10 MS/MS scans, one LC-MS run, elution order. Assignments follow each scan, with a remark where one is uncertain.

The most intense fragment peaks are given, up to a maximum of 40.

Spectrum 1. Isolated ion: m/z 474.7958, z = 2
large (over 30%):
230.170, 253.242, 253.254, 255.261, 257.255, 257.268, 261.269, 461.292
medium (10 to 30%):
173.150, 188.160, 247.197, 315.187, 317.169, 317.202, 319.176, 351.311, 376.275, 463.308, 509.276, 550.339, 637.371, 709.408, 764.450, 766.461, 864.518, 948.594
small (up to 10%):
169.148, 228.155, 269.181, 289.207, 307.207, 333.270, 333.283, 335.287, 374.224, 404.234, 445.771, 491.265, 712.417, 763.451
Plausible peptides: unknown

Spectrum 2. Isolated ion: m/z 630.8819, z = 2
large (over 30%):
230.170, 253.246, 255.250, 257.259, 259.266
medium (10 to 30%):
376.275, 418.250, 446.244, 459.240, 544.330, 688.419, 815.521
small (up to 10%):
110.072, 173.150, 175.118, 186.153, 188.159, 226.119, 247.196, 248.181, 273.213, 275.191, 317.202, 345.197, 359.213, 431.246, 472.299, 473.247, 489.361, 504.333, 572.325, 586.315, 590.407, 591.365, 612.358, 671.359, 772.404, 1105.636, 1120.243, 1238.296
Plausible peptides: {"(tmt)-SEPQTIK(tmt)": "likely, 70%", "something unlisted": "unlikely, 30%"}
Peaks accounted for: 230.170 = tag ion | 317.202 = b1 | 376.275 = y1 | 418.250 = a2 | 446.244 = b2 | 489.361 = y2 | 590.407 = y3 | 671.359 = b4 | 772.404 = b5 | 815.521 = y5

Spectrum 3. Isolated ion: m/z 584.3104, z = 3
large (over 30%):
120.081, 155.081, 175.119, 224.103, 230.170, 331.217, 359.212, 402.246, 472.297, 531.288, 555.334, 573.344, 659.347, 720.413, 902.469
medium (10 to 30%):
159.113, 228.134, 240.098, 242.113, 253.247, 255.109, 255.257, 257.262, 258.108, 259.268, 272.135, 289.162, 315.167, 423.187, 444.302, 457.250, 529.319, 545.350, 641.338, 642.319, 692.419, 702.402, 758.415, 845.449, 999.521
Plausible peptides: {"[+229.1629]-EIGGC[+45.9877]GSSVLELRR": "likely, 80%", "something unlisted": "unlikely, 20%"}
Peaks accounted for: 175.119 = y1 | 228.134 = internal IGG | 230.170 = tag ion | 331.217 = y2 | 359.212 = b1 | 444.302 = y3 | 472.297 = b2 | 529.319 = b3 | 555.334 = y4-H2O | 573.344 = y4

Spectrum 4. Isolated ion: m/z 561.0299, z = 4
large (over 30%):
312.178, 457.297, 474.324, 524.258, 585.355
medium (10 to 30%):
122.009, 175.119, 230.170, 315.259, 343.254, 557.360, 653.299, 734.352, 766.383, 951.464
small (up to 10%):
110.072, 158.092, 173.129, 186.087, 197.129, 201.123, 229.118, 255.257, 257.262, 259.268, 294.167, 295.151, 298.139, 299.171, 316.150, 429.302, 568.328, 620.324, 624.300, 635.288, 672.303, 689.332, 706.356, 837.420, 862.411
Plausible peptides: {"[+229.1629]-LNQC[+45.9877]QLDSINALEPDHR": "probable, 90%"}
Peaks accounted for: 110.072 = Imm-H | 158.092 = y1-NH3 | 173.129 = internal SI-CO | 175.119 = y1 | 186.087 = internal NA | 201.123 = internal SI | 229.118 = internal LD | 230.170 = tag ion | 294.167 = y2-H2O | 295.151 = y2-NH3 | 298.139 = internal LDS-H2O | 299.171 = internal INA | 312.178 = y2 | 315.259 = a1 | 316.150 = internal LDS | 343.254 = b1 | 429.302 = a2 | 457.297 = b2 | 524.258 = y4 | 557.360 = a3 | 568.328 = b3-NH3 | 585.355 = b3 | 635.288 = y5-H2O | 653.299 = y5 | 706.356 = a4 | 734.352 = b4 | 766.383 = y6 | 837.420 = y7 | 862.411 = b5 | 951.464 = y8

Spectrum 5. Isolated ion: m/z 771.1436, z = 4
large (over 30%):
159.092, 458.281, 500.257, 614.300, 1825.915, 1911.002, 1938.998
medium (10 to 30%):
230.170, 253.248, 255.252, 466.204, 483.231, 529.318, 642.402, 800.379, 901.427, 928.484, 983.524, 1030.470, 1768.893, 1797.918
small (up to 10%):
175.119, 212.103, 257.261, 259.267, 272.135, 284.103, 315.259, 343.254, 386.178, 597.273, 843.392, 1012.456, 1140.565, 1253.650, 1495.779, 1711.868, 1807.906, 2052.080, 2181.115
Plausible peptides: no peptide assigned

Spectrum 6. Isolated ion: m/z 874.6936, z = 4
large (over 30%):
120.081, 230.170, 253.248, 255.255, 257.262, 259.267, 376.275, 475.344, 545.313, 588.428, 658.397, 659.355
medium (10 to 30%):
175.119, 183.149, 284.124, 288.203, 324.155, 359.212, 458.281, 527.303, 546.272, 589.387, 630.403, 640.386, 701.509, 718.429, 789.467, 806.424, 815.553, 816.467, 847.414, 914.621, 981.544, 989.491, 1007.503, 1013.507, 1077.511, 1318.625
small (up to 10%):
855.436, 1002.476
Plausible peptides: {"(tmt)-LM(ox)EGENTGPINIGNPGEFTM(ox)TELAENVK(tmt)": "possible, 60%", "something unlisted": "possible, 40%"}
Peaks accounted for: 120.081 = Imm-F | 230.170 = tag ion | 284.124 = internal PGE | 376.275 = y1 | 475.344 = y2 | 589.387 = y3 | 718.429 = y4 | 789.467 = y5 | 855.436 = b6-CH4SO | 1002.476 = b7-H2O | 1013.507 = b8-CH4SO | 1077.511 = b8

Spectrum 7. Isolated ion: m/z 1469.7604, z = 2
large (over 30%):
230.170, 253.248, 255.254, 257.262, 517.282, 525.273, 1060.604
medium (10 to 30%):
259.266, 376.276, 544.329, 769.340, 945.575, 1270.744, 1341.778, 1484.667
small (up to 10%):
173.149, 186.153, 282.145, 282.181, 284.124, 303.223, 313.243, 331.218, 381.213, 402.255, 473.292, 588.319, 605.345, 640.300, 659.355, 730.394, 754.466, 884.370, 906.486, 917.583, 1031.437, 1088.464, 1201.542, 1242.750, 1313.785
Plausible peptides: {"[+229.1629]-TADAK[+229.1629]DPLAIPADLGFDEDC[+45.9877]K[+229.1629]": "probable, 90%"}
Protein's organism: Pisum sativum
Peaks accounted for: 230.170 = tag ion | 282.181 = internal PLA | 284.124 = internal PAD | 303.223 = a1 | 331.218 = b1 | 376.276 = y1 | 402.255 = b2 | 517.282 = b3 | 525.273 = y2 | 544.329 = internal DAK[+229.1629] | 588.319 = b4 | 640.300 = y3 | 659.355 = internal DAK[+229.1629]D | 769.340 = y4 | 884.370 = y5 | 917.583 = a5 | 945.575 = b5 | 1031.437 = y6 | 1060.604 = b6 | 1088.464 = y7 | 1201.542 = y8 | 1242.750 = a8 | 1270.744 = b8 | 1313.785 = a9 | 1341.778 = b9 | 1484.667 = y11

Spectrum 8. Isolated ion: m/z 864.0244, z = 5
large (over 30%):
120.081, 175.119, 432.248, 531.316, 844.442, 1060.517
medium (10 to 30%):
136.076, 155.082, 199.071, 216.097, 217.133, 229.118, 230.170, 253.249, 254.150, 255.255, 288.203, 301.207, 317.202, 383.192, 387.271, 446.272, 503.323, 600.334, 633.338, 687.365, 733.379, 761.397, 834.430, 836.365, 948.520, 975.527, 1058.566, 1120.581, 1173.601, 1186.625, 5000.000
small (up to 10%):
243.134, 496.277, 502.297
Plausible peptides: {"(tmt)-AMVPTDSEIENTNISPGVELVESSSSYQM(ox)LTQMDVLR": "probable, 90%"}
PTMs: a TMT 6/10/11-plex tag on the N-terminus and oxidation on M29; Calculated monoisotopic mass: 4315.0749 Da; Protein's organism: Pisum sativum
Peaks accounted for: 136.076 = Imm-Y | 155.082 = internal PG | 175.119 = y1 | 216.097 = internal NT | 229.118 = internal VE | 230.170 = tag ion | 243.134 = internal EI | 254.150 = internal PGV | 288.203 = y2 | 301.207 = b1 | 383.192 = internal PGVE | 387.271 = y3 | 432.248 = b2 | 496.277 = internal PGVEL | 502.297 = y4 | 503.323 = a3 | 531.316 = b3 | 633.338 = y5 | 761.397 = y6 | 844.442 = b6 | 975.527 = y8 | 1058.566 = y9-CH4SO | 1060.517 = b8 | 1173.601 = b9 | 1186.625 = y10-CH4SO

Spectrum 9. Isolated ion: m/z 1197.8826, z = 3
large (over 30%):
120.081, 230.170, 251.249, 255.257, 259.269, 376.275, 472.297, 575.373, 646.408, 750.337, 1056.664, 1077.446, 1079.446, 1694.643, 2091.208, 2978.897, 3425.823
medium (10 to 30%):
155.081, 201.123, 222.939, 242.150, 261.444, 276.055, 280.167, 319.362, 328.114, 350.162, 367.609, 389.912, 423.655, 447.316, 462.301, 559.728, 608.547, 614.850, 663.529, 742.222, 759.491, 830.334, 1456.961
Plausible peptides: {"[+229.1629]-LEC[+45.9877]EPDDIC[+45.9877]DFELQAC[+45.9877]DTQPSLIAGAAK[+229.1629]": "probable, 90%"}
Protein's organism: Pisum sativum
Peaks accounted for: 120.081 = Imm-F | 230.170 = tag ion | 242.150 = internal IAG | 328.114 = internal PDD | 376.275 = y1 | 447.316 = y2 | 472.297 = b2 | 575.373 = y4 | 646.408 = y5 | 750.337 = b4 | 759.491 = y6 | 1056.664 = y9 | 1077.446 = b7

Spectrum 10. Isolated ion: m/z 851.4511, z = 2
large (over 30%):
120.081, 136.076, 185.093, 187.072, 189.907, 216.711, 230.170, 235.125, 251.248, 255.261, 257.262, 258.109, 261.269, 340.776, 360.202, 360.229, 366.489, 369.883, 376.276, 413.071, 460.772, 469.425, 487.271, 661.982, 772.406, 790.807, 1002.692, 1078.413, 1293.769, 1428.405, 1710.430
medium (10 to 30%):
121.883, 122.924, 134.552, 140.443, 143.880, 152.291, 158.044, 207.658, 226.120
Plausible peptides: none found

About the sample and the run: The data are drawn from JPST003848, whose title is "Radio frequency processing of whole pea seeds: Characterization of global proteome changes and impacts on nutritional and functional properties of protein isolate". In terms of species, the sample is from Lathyrus oleraceus subsp. oleraceus. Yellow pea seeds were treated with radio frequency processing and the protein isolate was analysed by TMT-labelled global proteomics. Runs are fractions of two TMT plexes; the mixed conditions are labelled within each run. Protein isolate from pea seeds, TMT labelling, fractionation into 8 fractions per plex, LC-MS/MS on Q Exactive. The sample: material: seed protein isolate. Enzyme: trypsin. Note that the instrument was Q Exactive.